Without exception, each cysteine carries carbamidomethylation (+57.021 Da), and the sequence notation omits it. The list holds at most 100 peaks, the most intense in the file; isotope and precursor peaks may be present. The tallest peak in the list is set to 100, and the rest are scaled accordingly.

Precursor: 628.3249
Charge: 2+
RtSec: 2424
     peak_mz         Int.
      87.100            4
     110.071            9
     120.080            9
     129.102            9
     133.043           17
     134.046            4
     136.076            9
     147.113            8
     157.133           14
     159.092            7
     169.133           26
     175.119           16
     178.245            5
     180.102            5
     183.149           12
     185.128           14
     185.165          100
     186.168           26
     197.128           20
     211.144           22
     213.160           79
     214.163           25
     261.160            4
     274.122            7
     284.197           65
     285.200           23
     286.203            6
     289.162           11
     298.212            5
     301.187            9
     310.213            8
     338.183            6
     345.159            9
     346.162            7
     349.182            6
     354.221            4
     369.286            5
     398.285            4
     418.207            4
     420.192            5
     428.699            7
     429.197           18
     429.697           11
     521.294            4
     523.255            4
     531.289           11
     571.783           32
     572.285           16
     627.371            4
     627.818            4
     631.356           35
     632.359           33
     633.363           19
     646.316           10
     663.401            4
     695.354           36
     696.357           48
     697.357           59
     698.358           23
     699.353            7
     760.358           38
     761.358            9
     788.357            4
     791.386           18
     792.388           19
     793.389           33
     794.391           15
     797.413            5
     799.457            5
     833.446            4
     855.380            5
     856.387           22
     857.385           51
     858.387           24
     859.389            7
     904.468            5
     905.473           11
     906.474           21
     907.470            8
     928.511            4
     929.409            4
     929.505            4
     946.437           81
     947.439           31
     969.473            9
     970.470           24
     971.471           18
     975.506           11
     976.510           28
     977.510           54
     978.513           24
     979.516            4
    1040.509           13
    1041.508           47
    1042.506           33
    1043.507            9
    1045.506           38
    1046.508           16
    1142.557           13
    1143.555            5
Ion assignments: y1 at 175.119, y2 at 289.162, y3 at 418.207, y4 at 531.289, y5 at 646.316, y6 at 760.358, y7 at 946.437, y8 at 1045.506, y8^2 at 523.255, y9 at 1142.557, y9^2 at 571.783, b2 at 211.144, b3 at 310.213, y7-17 at 929.409, a2 at 183.149, imm(W) at 159.092, y9^2 iso1 at 572.285, y6 iso1 at 761.358, y7 iso1 at 947.439, y8 iso1 at 1046.508, y9 iso1 at 1143.555
Candidates: {"LPVWNDIENR": "99%"}
Chemical formula: C56H86N16O17
Precursor mass error: -0.3 ppm
Matched intensity: 22%
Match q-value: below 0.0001
Measured neutral mass: 1254.635 Da
Order not fixed by the main ion series: none

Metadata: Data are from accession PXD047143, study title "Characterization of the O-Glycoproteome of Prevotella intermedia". The analysed material came from Prevotella intermedia ATCC 25611 = DSM 20706. Sample details: strain: ATCC 25611. The peptides come from proteins digested with trypsin. Instrument: Orbitrap Fusion Lumos.